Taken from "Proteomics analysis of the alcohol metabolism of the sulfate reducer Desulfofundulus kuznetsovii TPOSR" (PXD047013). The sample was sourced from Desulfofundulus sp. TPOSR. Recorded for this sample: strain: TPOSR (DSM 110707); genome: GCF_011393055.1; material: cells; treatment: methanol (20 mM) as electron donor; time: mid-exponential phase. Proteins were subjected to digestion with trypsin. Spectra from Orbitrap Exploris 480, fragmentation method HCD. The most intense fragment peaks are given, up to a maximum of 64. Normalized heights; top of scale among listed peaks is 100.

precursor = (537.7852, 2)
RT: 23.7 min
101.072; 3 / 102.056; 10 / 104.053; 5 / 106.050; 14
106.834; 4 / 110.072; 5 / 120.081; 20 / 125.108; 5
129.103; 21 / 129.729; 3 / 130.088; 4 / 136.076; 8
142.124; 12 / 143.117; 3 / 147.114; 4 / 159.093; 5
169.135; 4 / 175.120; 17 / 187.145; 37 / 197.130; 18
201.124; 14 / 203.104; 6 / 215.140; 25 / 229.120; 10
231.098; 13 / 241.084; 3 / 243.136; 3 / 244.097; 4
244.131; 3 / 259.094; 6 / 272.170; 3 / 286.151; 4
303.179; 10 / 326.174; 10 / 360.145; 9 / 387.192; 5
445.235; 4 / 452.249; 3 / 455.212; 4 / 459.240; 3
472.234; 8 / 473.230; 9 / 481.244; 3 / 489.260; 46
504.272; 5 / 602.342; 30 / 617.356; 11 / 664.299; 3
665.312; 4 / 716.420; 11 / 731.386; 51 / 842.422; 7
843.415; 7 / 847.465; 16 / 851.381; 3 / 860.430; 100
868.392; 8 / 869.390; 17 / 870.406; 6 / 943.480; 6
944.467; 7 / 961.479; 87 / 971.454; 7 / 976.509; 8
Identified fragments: 101.072 imm. Q, 102.056 imm. E, 159.093 imm. W, 175.120 y_1, 187.145 a_2, 197.130 b_2-H2O, 203.104 internal TE-CO, 215.140 b_2, 231.098 internal TE, 241.084 internal EE-H2O, 243.136 internal EI, 259.094 internal EE, 286.151 y_2-NH3, 303.179 y_2, 326.174 b_3-H2O, 360.145 internal TEE, 445.235 a_4, 455.212 b_4-H2O, 472.234 y_3-NH3, 473.230 b_4, 481.244 y_7++, 489.260 y_3, 602.342 y_4, 731.386 y_5, 842.422 y_6-H2O, 843.415 y_6-NH3, 860.430 y_6, 943.480 y_7-H2O, 944.467 y_7-NH3, 961.479 y_7
Call: ITEEIWQR
Conf.: confident
Alternatives: none close
Calculated monoisotopic mass: 1073.5506 Da
Explained intensity: 68%
Cleavages seen: 7 of 7
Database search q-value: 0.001
Termini: one end was not made by the enzyme